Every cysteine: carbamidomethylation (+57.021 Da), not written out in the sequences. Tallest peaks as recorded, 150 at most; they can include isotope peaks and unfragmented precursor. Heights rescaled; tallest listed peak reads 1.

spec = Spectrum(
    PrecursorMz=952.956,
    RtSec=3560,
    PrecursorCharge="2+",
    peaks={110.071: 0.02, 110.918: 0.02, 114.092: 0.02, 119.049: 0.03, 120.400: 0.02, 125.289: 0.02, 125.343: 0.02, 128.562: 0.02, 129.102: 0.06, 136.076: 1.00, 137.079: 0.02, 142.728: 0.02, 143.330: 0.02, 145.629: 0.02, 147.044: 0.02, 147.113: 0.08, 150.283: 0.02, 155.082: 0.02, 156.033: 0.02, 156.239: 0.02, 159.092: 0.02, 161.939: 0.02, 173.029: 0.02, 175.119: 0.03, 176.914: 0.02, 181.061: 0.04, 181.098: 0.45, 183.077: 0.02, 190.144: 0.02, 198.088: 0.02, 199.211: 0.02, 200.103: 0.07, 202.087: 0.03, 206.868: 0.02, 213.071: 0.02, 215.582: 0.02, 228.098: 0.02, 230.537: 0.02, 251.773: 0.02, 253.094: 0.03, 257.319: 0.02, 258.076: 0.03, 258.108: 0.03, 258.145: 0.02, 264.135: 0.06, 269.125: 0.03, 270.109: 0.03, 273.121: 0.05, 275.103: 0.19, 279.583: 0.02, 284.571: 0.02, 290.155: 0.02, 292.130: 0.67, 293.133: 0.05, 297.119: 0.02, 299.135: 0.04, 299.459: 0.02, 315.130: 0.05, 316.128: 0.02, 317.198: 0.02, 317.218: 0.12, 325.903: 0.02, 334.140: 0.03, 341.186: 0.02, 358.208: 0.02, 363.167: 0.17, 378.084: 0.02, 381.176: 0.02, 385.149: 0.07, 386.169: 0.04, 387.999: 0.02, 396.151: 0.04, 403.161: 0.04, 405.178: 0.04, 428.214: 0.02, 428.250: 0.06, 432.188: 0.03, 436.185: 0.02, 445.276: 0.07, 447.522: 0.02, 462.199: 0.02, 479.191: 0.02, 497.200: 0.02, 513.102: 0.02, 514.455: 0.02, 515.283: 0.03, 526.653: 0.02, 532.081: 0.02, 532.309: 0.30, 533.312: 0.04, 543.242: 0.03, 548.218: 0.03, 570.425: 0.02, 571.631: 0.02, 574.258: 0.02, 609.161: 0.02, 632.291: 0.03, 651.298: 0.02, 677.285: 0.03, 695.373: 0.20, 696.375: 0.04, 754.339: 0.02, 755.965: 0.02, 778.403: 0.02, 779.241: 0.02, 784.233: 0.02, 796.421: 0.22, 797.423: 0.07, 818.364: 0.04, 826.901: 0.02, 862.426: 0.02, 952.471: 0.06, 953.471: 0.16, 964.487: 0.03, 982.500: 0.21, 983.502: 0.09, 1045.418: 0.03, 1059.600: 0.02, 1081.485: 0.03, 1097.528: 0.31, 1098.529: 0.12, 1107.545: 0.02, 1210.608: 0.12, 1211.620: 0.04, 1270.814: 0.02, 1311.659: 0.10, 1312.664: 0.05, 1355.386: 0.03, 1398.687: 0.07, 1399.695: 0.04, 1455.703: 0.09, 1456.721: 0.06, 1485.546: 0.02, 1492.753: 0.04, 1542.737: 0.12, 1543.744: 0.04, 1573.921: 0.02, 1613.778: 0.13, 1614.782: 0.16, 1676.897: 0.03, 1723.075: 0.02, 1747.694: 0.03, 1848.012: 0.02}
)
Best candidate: YQASGSTIDWTYSQGIK (confidence 0.99)
Explained intensity: 66% | From protein: Carboxypeptidase A1 (CPA1, P15085) | Stretches of unproven order: Y1-Q2, G15-I16
Ions assigned: 147.113 y1, 317.218 y3, 445.276 y4, 532.309 y5, 695.373 y6, 796.421 y7, 982.500 y8, 1097.528 y9, 1210.608 y10, 1311.659 y11, 1398.687 y12, 1455.703 y13, 1542.737 y14, 1613.778 y15, 292.130 b2, 363.167 b3, 129.102 y1-18, 428.250 y4-17, 515.283 y5-17, 778.403 y7-18, 964.487 y8-18, 862.426 y16-18^2+, 275.103 b2-17, 432.188 b4-18, 677.285 b7-18, 264.135 a2, 200.103 int QA, 273.121 int SQG, 385.149 int DWT-18, 403.161 int DWT, 436.185 int YSQG, 136.076 immonium Y, 159.092 immonium W, 137.079 immonium Y isotope, 293.133 b2 isotope, 533.312 y5 isotope, 696.375 y6 isotope, 797.423 y7 isotope, 983.502 y8 isotope, 1098.529 y9 isotope, 1211.620 y10 isotope, 1312.664 y11 isotope, 1399.695 y12 isotope, 1543.744 y14 isotope, 1614.782 y15 isotope

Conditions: Material from Homo sapiens was analysed. Sample conditions: clinical group: histologically normal; time: adult; material: pancreas; extract: basic reversed-phase peptide fractionation; method: basic reversed-phase fractionation, LTQ Orbitrap Elite; fraction: 13. Fragment ions were generated by HCD.